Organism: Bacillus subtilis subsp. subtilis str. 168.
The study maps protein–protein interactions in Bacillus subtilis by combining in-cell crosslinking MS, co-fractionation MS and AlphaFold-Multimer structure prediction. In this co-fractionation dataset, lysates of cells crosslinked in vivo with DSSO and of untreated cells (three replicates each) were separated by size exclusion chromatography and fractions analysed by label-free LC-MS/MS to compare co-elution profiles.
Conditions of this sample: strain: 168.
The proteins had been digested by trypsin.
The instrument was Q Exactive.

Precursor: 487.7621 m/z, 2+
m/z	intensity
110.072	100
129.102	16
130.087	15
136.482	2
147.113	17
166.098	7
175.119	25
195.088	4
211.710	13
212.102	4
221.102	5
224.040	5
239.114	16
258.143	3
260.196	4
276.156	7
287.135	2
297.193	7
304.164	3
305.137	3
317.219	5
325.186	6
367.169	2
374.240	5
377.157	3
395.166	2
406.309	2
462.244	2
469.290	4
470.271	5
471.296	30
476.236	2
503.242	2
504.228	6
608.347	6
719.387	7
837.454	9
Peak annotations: 110.072 is Imm-H; 129.102 is y1-H2O; 130.087 is y1-NH3; 147.113 is y1; 212.102 is int. PGG; 221.102 is b2-H2O; 239.114 is b2; 260.196 is y2; 317.219 is y3; 325.186 is int. PGGL; 367.169 is b3; 374.240 is y4; 471.296 is y5; 476.236 is a4; 504.228 is b4; 608.347 is y6; 719.387 is y7-NH3; 837.454 is y8
Leading candidate: HTQHPGGLK (99%)
PTMs: none; Elemental formula: C42H67N15O12; Monoisotopic mass: 973.5094 Da; Explained intensity: 72%; Bonds covered: 8 of 8; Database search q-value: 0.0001; Protein: Large ribosomal subunit protein uL13 (rplM, P70974); Protein positions: 78-86; Species: Bacillus subtilis